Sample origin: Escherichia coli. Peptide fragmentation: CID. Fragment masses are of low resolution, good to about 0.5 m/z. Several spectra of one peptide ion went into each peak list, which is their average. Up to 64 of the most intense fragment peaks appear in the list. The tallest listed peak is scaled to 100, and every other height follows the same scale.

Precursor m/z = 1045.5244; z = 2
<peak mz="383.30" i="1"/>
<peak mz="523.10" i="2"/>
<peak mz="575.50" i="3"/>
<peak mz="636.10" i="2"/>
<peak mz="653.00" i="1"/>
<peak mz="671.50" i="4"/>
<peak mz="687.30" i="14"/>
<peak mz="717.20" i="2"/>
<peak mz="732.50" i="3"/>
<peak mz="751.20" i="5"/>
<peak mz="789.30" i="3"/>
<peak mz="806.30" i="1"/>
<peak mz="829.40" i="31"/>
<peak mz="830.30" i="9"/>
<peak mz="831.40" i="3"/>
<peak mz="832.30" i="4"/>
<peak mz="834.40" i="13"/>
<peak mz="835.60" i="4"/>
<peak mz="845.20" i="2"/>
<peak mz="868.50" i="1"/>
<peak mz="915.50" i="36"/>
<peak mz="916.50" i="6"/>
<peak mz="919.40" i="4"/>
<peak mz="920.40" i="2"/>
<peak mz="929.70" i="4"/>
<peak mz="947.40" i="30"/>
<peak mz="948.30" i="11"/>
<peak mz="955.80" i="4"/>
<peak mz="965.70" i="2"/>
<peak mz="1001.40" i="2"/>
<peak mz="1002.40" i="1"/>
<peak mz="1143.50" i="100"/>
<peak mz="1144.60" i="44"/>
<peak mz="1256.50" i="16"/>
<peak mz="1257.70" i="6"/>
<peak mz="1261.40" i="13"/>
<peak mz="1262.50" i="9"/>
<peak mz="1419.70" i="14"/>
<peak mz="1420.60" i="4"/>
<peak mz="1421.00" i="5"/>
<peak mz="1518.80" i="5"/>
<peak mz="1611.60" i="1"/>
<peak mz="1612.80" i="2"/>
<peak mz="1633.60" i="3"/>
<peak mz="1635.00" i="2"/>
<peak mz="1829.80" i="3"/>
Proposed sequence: FIPVDVYIPGC[+57.0215]PPRPEAY [almost certain, 99%]
Explained intensity: 83% | Bond coverage: 8 of 17 | From protein: NADH-quinone oxidoreductase subunit B (nuoB, P0AFC7) | Location: 148-165 | Organism: Escherichia coli | Order taken from the database: F1-I2, P3-V4, P9-C11, P13-Y18
Ions assigned: y10+ at 1143.50; y10+ isotope at 1144.60; y16++ at 915.50; y7+ at 829.40; b8+ at 947.40; y11+ at 1256.50; y12+ at 1419.70; b7+ at 834.40; b11+ at 1261.40; b8+ isotope at 948.30; y7+ isotope at 830.30; b11+ isotope at 1262.50; y11+ isotope at 1257.70; y13+ at 1518.80; b7+ isotope at 835.60; y12+ isotope at 1420.60; b6+ at 671.50; b8-H2O+ at 929.70; y6+ at 732.50; y14+ at 1633.60; y16+ at 1829.80